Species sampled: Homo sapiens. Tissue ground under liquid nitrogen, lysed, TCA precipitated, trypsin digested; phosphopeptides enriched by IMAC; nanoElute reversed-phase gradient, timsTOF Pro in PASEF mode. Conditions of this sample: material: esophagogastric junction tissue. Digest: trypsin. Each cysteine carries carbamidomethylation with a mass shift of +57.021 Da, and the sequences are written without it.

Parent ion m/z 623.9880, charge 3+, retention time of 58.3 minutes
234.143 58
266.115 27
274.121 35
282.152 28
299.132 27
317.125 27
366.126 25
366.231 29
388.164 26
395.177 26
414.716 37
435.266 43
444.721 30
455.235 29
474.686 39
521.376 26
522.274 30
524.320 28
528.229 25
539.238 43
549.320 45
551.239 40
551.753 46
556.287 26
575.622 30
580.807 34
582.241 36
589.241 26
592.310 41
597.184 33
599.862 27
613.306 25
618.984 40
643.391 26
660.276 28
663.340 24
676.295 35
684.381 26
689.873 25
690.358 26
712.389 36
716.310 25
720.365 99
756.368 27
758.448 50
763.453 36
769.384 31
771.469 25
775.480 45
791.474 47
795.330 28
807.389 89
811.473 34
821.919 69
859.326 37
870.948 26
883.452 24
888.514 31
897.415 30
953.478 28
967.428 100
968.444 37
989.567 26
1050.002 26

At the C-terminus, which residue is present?
Lysine, i.e. K.

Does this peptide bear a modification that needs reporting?
The answer is no.

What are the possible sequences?
NLAIHLLQCSGATWASK
Certainty: very strong, 99%

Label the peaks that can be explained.
234.143	y2
539.238	y10-H2O++
549.320	b5
592.310	y5
663.340	y6
690.358	b13++
720.365	y7
758.448	b7-NH3
775.480	b7
807.389	y8
821.919	y15++
967.428	y9